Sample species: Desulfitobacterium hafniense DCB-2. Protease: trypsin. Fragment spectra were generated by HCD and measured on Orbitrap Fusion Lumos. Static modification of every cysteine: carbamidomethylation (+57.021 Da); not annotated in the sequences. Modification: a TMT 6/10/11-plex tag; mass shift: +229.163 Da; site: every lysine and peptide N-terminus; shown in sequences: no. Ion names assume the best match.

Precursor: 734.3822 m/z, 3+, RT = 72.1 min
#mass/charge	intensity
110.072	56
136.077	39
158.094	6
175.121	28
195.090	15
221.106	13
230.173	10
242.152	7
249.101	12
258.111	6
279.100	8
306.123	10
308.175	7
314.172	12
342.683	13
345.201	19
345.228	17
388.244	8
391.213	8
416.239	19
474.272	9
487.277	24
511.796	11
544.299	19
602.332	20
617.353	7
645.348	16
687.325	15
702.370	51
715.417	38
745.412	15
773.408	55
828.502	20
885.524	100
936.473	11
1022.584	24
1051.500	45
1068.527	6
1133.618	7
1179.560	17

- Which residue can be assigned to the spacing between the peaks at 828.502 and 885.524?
  The gap comes to 57.022. The residue that fits is glycine (G), residue mass 57.021.

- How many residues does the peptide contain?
  Residue count: 19.

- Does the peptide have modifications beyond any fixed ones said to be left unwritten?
  No reportable modification.

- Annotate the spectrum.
  175.121 = y1, 345.228 = y3, 474.272 = y4, 602.332 = y5, 715.417 = y6, 828.502 = y7, 885.524 = y8, 1022.584 = y9, 511.796 = y9 2+, 345.201 = b1, 416.239 = b2, 487.277 = b3, 544.299 = b4, 645.348 = b5, 702.370 = b6, 773.408 = b7, 936.473 = b8, 1051.500 = b9, 1179.560 = b10, 687.325 = b12 2+, 158.094 = y1-NH3, 1133.618 = y10-NH3, 388.244 = a2, 617.353 = a5, 745.412 = a7, 195.090 = internal HG, 242.152 = internal IQ, 258.111 = internal QE, 279.100 = internal YD, 308.175 = internal HGI, 110.072 = imm. H, 136.077 = imm. Y, 230.173 = cleaved tag

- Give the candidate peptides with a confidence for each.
  DAAGTGAYDQHGIIQEAVR (confidence 0.99)

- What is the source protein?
  Delta-aminolevulinic acid dehydratase (Dhaf_3351, B8G2L9), residues 85 to 103.